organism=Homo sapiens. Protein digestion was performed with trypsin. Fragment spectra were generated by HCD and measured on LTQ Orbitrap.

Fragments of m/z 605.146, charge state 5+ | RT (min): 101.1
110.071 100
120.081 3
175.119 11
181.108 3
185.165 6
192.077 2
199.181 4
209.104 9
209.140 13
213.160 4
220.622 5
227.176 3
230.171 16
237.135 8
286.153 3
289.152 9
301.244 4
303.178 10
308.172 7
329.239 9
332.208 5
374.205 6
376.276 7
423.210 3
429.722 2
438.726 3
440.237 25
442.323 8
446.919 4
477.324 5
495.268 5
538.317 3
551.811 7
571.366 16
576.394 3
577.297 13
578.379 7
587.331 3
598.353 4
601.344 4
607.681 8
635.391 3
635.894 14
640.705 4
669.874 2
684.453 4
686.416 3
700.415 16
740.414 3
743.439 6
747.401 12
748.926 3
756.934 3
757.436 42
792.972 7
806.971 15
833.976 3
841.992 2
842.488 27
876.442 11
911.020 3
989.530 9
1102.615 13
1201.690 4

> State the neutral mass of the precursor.
3020.694 Da, where the mass equals 5 times (m/z − 1.00728).

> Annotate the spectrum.
- 110.071: imm. H
- 175.119: y1
- 181.108: int. AH-CO
- 185.165: int. VL-CO
- 199.181: int. LL-CO
- 209.104: int. AH
- 209.140: int. HV-CO
- 213.160: int. VL
- 220.622: y3 2+
- 227.176: int. LL
- 230.171: whole tag
- 237.135: int. HV
- 286.153: y2-NH3
- 289.152: y4 2+
- 301.244: a1
- 303.178: y2
- 308.172: int. VAH
- 329.239: b1
- 374.205: y6 2+
- 423.210: y3-NH3
- 429.722: y7-H2O 2+
- 438.726: y7 2+
- 440.237: y3
- 442.323: b2
- 446.919: y11 3+
- 495.268: y8 2+
- 551.811: y9 2+
- 571.366: b3
- 577.297: y4
- 578.379: b6 2+
- 601.344: y10 2+
- 607.681: b12 3+
- 635.894: b7 2+
- 640.705: b13 3+
- 669.874: y11 2+
- 684.453: b4
- 700.415: b8 2+
- 747.401: y6
- 748.926: b9-NH3 2+
- 757.436: b9 2+
- 806.971: b10 2+
- 833.976: b11-NH3 2+
- 842.488: b11 2+
- 876.442: y7
- 911.020: b12 2+
- 989.530: y8
- 1102.615: y9
- 1201.690: y10

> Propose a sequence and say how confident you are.
[+229.1629]-VIELNK[+229.1629]DENVAHVLLEGLHHQR, 99%

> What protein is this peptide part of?
Integrin alpha-4 (ITGA4, P13612), residues 950 to 971.